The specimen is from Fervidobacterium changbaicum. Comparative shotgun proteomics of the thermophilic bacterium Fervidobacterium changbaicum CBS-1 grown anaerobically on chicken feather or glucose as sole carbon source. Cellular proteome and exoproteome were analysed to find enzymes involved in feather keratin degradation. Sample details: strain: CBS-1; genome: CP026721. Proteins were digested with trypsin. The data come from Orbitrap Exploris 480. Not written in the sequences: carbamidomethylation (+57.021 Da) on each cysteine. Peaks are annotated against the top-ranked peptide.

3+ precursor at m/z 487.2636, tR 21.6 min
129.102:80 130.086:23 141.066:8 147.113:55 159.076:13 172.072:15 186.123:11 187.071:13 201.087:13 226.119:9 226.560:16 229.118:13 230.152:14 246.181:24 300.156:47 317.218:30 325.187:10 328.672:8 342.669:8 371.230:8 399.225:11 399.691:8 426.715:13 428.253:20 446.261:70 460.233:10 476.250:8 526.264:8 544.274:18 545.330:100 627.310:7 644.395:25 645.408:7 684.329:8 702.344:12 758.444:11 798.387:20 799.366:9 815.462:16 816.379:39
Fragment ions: 147.113: y1 +K | 246.181: y2 +V | 317.218: y3 +A | 446.261: y4 +E | 545.330: y5 +V | 644.395: y6 +V | 758.444: y7 +N | 815.462: y8 +G | 230.152: b2 +TK | 544.274: b6 | 702.344: b8 +TG | 816.379: b9 +N | 129.102: y1-H2O | 130.086: y1-NH3 | 428.253: y4-H2O | 399.225: y8-H2O++ | 526.264: b6-H2O | 627.310: b7-H2O | 684.329: b8-H2O | 342.669: b8-H2O++ | 799.366: b9-NH3 | 399.691: b9-H2O++ | 141.066: GT-H2O internal | 159.076: GT internal | 172.072: GN internal | 186.123: KG internal | 187.071: GE internal | 201.087: EA internal | 229.118: VE internal | 300.156: VEA internal
Candidates, best first: {"TKGEAGTGNVVEAVK": "very high"}
Mods: none | Molecular formula: C61H106N18O23 | Calculated mass: 1458.7678 Da | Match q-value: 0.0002 | Taxon: Fervidobacterium changbaicum | Order taken from the database: T1-K2, G3-G6